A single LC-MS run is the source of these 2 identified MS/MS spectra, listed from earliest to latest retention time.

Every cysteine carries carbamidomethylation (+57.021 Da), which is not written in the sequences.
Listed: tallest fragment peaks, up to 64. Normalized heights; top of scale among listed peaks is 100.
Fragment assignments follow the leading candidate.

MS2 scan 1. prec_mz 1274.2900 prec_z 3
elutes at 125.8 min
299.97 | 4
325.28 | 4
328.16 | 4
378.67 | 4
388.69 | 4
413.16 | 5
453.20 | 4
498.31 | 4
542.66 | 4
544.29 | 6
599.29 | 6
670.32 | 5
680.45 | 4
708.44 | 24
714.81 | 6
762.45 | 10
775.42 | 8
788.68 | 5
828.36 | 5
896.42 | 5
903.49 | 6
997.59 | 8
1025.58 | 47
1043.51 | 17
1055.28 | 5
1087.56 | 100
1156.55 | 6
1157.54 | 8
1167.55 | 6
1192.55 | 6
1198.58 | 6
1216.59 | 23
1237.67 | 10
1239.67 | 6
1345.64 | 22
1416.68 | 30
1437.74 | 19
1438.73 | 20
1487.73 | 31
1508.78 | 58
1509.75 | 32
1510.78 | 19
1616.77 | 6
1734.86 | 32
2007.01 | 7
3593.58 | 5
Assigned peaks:
y7+: 775.42
y9+: 903.49
y11+: 1087.56
y11++: 544.29
y12+: 1216.59
y13+: 1345.64
y14+: 1416.68
y15+: 1487.73
y22++: 1043.51
y24++: 1156.55
b4+: 498.31
b6+: 708.44
b9+: 1025.58
b11+: 1237.67
b13+: 1437.74
b14+: 1508.78
b16+: 1734.86
y12-H2O+: 1198.58
a6+: 680.45
a9+: 997.59
int(AGAQ): 328.16
int(PDAE): 413.16
b13+ 13C: 1438.73
Peptide: IVERPLPGYPDAEAPEPSSAGAQAAEEPSGAGSEELIK as its M+1 isotope
Assignment confidence: 90%

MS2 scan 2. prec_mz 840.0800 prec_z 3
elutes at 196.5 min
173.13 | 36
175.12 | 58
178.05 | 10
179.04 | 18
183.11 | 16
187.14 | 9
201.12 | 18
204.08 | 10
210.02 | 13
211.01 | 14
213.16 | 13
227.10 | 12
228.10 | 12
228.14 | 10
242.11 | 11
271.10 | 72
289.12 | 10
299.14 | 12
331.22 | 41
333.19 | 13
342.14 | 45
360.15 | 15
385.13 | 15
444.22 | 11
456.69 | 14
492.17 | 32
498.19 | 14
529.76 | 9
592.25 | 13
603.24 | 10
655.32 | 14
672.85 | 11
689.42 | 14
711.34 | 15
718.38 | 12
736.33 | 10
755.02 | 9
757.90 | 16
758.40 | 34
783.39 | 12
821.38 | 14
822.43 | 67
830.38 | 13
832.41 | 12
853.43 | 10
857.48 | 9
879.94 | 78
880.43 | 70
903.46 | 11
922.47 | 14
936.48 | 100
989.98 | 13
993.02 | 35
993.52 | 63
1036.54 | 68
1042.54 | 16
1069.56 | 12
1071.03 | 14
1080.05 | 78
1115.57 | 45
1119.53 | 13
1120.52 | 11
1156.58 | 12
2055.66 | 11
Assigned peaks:
y1+: 175.12
y2+: 331.22
y12++: 672.85
y14++: 757.90
y15++: 822.43
y16++: 879.94
y17++: 936.48
y18++: 993.02
y19++: 1036.54
y20++: 1080.05
y21++: 1115.57
b3+: 289.12
b4+: 360.15
y9-NH3+: 1042.54
y20-H2O++: 1071.03
b3-H2O+: 271.10
b4-H2O+: 342.14
int(SI-CO): 173.13
int(SI-H2O): 183.11
int(SI): 201.12
int(GLG): 228.14
y18++ 13C: 993.52
Peptide: (+43.01)-SGTASSIIDEGLGEVGTVNEIDRR
Assignment confidence: 90%

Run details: Source species: Homo sapiens. Fragmentation method: HCD.